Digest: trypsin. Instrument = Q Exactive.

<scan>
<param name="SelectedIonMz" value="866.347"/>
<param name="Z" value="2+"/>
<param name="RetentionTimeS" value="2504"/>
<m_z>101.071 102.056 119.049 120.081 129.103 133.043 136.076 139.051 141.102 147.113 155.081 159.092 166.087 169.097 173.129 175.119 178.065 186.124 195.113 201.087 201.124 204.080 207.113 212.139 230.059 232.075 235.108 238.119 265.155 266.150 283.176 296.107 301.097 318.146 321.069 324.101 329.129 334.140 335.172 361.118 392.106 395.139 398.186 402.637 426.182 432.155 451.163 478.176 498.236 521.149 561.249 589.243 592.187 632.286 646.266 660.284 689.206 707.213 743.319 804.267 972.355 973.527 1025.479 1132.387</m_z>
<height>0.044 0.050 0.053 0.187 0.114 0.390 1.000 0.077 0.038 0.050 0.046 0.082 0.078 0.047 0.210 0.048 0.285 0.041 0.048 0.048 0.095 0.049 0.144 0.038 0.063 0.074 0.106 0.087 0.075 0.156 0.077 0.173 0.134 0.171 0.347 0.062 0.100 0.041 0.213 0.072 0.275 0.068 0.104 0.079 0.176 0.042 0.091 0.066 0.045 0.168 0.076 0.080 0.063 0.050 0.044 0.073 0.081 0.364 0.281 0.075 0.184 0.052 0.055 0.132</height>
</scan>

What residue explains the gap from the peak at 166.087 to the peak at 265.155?
Here the gap is 99.068, a match for valine (V) with its residue mass of 99.068.

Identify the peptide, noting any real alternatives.
C[Carbamidomethyl]C[Carbamidomethyl]AEADPPAC[Carbamidomethyl]YATVF
Posterior probability: 99%

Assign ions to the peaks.
- immonium E, 102.056
- immonium F, 120.081
- a1, 133.043
- immonium Y, 136.076
- internal PA-28, 141.102
- y1, 166.087
- internal PA, 169.097
- internal TV-28, 173.129
- internal PP, 195.113
- internal AE, 201.087
- internal TV, 201.124
- internal C[Carbamidomethyl]A-28, 204.080
- internal YA-28, 207.113
- internal C[Carbamidomethyl]A, 232.075
- internal YA, 235.108
- y2, 265.155
- internal PPA, 266.150
- internal C[Carbamidomethyl]Y-28, 296.107
- b2, 321.069
- internal C[Carbamidomethyl]Y, 324.101
- internal PAC[Carbamidomethyl], 329.129
- internal C[Carbamidomethyl]AE, 361.118
- b3, 392.106
- internal AC[Carbamidomethyl]Y, 395.139
- internal PPAC[Carbamidomethyl], 426.182
- internal C[Carbamidomethyl]AEA, 432.155
- b4, 521.149
- internal PPAC[Carbamidomethyl]Y, 589.243
- b5, 592.187
- internal PPAC[Carbamidomethyl]YA, 660.284
- b6-18, 689.206
- b6, 707.213
- b7, 804.267
- b9, 972.355
- y9, 1025.479
- b10, 1132.387